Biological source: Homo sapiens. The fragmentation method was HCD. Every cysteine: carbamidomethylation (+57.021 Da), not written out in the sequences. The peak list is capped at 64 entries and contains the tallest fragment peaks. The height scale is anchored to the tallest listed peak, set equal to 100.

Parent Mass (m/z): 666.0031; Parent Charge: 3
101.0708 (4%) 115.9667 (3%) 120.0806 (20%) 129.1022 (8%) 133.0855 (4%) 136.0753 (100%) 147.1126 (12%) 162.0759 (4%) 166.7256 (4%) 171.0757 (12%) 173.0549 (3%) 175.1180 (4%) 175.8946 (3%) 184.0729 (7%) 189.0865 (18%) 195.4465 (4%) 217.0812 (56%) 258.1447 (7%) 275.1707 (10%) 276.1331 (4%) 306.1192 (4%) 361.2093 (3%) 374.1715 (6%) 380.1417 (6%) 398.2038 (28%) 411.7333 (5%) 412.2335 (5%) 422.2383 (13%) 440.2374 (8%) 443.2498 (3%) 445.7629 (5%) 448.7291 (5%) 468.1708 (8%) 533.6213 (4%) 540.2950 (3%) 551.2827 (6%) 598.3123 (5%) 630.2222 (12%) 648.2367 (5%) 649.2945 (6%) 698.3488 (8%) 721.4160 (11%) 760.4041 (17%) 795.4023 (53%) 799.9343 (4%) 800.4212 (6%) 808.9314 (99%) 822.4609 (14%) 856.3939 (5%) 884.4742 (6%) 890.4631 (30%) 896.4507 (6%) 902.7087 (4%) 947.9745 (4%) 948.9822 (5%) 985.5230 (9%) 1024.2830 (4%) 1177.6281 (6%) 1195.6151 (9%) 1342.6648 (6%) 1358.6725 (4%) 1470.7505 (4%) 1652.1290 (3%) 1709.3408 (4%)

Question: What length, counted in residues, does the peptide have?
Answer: The peptide is 16 residues long.

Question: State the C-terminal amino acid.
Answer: That is lysine (K).

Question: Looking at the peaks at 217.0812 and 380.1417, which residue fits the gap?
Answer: Gap of 163.0605 observed, consistent with residue mass 163.0633 for tyrosine (Y).

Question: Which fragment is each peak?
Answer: 147.1126 = y1 +K, 275.1707 = y2 +Q, 422.2383 = y3 +F, 551.2827 = y4 +E, 698.3488 = y5 +F, 795.4023 = y6 +P, 398.2038 = y6^2, 896.4507 = y7 +T, 448.7291 = y7^2, 1177.6281 = y10 +PAL, 760.4041 = y12^2 +WR, 808.9314 = y13^2 +P, 890.4631 = y14^2 +Y, 947.9745 = y15^2 +D, 217.0812 = b2 +TD, 380.1417 = b3 +Y, 129.1022 = y1-H2O, 258.1447 = y2-NH3, 800.4212 = y13-NH3^2, 189.0865 = a2, 276.1331 = int. FQ, 374.1715 = int. PFE, 440.2374 = int. PWR, 649.2945 = int. PFEFQ, 721.4160 = int. PWRPAL, 101.0708 = imm(Q), 120.0806 = imm(F), 136.0753 = imm(Y)

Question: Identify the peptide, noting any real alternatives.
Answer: TDYPWRPALTPFEFQK
Match probability: 0.99

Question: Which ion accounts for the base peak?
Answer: Peak at m/z 136.0753, assigned imm(Y): the immonium ion of tyrosine.

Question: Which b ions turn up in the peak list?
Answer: b2 and b3.

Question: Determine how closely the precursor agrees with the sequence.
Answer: The theoretical value, m/z 666.0036, yields a relative error of -0.8 ppm.

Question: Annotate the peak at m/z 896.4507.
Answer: The peak at m/z 896.4507 belongs to y7, i.e. the last 7 residues (TPFEFQK), charge 1+.